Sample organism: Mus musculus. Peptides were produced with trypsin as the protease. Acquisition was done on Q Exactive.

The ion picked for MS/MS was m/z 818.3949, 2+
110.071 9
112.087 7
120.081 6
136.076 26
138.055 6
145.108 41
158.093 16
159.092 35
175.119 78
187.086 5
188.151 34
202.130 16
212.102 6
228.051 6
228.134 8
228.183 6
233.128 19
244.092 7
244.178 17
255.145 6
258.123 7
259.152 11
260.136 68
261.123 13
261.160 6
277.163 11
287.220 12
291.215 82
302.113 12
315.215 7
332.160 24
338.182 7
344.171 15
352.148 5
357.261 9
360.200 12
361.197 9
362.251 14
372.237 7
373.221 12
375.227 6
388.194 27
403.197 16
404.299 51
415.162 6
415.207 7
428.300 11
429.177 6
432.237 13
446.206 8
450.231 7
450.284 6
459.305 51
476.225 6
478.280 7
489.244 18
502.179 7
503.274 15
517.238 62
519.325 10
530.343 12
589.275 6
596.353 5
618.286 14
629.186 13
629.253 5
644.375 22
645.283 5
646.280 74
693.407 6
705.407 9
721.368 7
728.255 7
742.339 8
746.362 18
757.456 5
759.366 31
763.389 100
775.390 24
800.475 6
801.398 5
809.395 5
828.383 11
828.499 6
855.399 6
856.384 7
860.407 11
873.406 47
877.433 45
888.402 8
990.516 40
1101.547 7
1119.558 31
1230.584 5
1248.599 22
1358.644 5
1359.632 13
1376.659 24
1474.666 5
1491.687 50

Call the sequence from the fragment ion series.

With a charge of 2+, the precursor at m/z 818.3949 amounts to 1634.775 Da as a neutral molecule.

y series | from C-terminus | start H2O + H+ (19.018):
y1 175.119: +156.101 = R
y2 361.197: +186.078 = W
y3 432.237: +71.040 = A
y4 503.274: +71.037 = A
y6 763.389: +260.115 = possibly L/I + M(+15.99), or P + Y
y7 877.433: +114.044 = N
y8 990.516: +113.083 = L/I
y9 1119.558: +129.042 = E
y10 1248.599: +129.041 = E
y11 1376.659: +128.060 = Q
Last y -> MH+ (whole peptide): 259.12 = D with the terminal +144.10

Take a proton (1.007) as the start and read the b series from the N-terminus:
b1 260.136: +259.129 = D with the terminal +144.10
b2 388.194: +128.058 = Q
b3 517.238: +129.044 = E
b4 646.280: +129.042 = E
b5 759.366: +113.086 = L/I
b6 873.406: +114.040 = N

These steps get as far as [+144.1021]-DQEELN(260.115 Da)AAWR, leaving the gaps open. L = Leu or Ile.

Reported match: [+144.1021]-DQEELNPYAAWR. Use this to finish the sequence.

260.115: PY, 260.116 by calculation
Total: 1634.781 Da calculated, 1634.775 Da from the precursor.

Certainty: almost certain
Peak labels: imm(R-NH3) = 112.087; imm(Y) = 136.076; tag ion = 145.108; y1-NH3 = 158.093; imm(W) = 159.092; y1 = 175.119; internal-NP = 212.102; internal-LN = 228.134; internal-PY-CO = 233.128; internal-AW = 258.123; b1 = 260.136; internal-PY = 261.123; internal-PYA = 332.160; y2-NH3 = 344.171; a2 = 360.200; y2 = 361.197; b2 = 388.194; internal-PYAA = 403.197; y3-NH3 = 415.207; y3 = 432.237; internal-NPYA = 446.206; a3 = 489.244; y4 = 503.274; b3 = 517.238; internal-PYAAW = 589.275; a4 = 618.286; b4-NH3 = 629.253; b4 = 646.280; b5-NH3 = 742.339; y6-NH3 = 746.362; b5 = 759.366; y6 = 763.389; parent-H2O(2+) = 809.395; b6-H2O = 855.399; b6-NH3 = 856.384; y7-NH3 = 860.407; b6 = 873.406; y7 = 877.433; y8 = 990.516; y9-H2O = 1101.547; y9 = 1119.558; y10-H2O = 1230.584; y10 = 1248.599; y11-H2O = 1358.644; y11-NH3 = 1359.632; y11 = 1376.659